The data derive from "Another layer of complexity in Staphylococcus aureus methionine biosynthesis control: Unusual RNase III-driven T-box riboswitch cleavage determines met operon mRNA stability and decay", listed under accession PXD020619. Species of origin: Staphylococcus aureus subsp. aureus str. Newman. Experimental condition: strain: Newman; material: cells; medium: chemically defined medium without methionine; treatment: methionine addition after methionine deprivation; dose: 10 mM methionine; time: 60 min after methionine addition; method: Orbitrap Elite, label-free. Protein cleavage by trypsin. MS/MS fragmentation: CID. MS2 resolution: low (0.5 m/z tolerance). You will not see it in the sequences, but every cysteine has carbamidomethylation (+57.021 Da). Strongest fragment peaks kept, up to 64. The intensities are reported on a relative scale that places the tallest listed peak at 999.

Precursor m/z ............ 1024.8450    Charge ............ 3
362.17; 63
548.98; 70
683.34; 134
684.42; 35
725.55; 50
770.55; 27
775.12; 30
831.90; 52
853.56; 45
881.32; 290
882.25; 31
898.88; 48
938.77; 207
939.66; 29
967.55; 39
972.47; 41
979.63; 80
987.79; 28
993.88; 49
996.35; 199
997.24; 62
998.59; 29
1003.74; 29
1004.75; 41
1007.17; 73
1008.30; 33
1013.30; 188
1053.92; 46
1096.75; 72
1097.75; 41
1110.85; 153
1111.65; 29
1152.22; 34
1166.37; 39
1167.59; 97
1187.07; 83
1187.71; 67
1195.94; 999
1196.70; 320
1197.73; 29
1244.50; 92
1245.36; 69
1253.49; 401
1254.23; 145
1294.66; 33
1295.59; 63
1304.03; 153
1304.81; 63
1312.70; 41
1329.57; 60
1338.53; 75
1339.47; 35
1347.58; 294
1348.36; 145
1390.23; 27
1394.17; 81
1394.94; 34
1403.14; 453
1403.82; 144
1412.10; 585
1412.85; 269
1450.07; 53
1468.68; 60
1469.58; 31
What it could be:
* HIESTN[Deamidated]GINDDDVIVTHDAVRPFLTHR	0.90
Matched intensity: 62%
Backbone bonds with an ion: 15 of 26
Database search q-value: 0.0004
Protein: Ribitol-5-phosphate cytidylyltransferase 1 (tarI1, Q99WW8)
Location: 94-120
Protein's organism: Staphylococcus aureus
Precursor neutral mass: 3071.513 Da
Explained peaks:
y21^2: 1195.94
y25^2: 1412.10
y25-H2O^2 or y25-NH3^2: 1403.14
y22^2: 1253.49
y24^2: 1347.58
y15^2: 881.32
y16^2: 938.77
y17^2: 996.35
y23^2: 1304.03
y19^2: 1110.85
b6: 683.34
y20^2: 1167.59
y22-H2O^2 or y22-NH3^2: 1244.50
y21-H2O^2 or y21-NH3^2: 1187.07
y9: 1096.75
b3-H2O: 362.17
y12^2: 725.55
b8: 853.56
y9 M+1: 1097.75
b12: 1312.70
b9: 967.55
b6 M+1: 684.42
b21^2: 1152.22
y13^2: 775.12
y6: 770.55